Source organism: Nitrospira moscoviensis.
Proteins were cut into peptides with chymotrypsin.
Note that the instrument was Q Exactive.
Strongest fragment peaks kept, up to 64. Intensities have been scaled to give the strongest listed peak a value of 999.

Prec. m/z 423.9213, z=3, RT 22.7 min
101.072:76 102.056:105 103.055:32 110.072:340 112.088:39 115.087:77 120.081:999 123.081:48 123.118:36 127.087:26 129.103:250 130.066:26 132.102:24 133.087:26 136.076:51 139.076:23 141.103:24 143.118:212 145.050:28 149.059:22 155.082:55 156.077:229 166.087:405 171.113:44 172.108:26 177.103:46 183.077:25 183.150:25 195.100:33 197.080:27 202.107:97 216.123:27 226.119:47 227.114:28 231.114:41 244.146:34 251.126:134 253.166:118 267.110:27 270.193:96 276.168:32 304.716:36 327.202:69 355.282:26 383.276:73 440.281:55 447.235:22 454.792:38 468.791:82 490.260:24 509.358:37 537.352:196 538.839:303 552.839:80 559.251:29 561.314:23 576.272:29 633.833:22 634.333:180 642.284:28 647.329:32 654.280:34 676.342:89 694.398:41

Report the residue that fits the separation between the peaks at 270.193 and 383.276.
gap=113.083; residue=leucine or isoleucine (L/I); residue mass=113.084

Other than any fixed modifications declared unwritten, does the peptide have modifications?
Nope.

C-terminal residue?
The residue is phenylalanine (F).

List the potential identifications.
IRLPGVSRGPAF [0.99]

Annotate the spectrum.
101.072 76 ?
102.056 105 ?
103.055 32 ?
110.072 340 ?
112.088 39 imm. R-NH3
115.087 77 ?
120.081 999 imm. F
123.081 48 ?
123.118 36 ?
127.087 26 b2-NH3++
129.103 250 ?
130.066 26 ?
132.102 24 ?
133.087 26 ?
136.076 51 ?
139.076 23 ?
141.103 24 ?
143.118 212 ?
145.050 28 ?
149.059 22 ?
155.082 55 int. PG
156.077 229 ?
166.087 405 y1
171.113 44 ?
172.108 26 ?
177.103 46 ?
183.077 25 ?
183.150 25 ?
195.100 33 ?
197.080 27 ?
202.107 97 ?
216.123 27 ?
226.119 47 int. GPA
227.114 28 ?
231.114 41 ?
244.146 34 ?
251.126 134 ?
253.166 118 b2-NH3
267.110 27 ?
270.193 96 b2
276.168 32 ?
304.716 36 ?
327.202 69 ?
355.282 26 a3
383.276 73 b3
440.281 55 b8++
447.235 22 ?
454.792 38 ?
468.791 82 b9++
490.260 24 ?
509.358 37 a5
537.352 196 b5
538.839 303 ?
552.839 80 b11++
559.251 29 ?
561.314 23 ?
576.272 29 ?
633.833 22 ?
634.333 180 y6
642.284 28 ?
647.329 32 ?
654.280 34 ?
676.342 89 ?
694.398 41 ?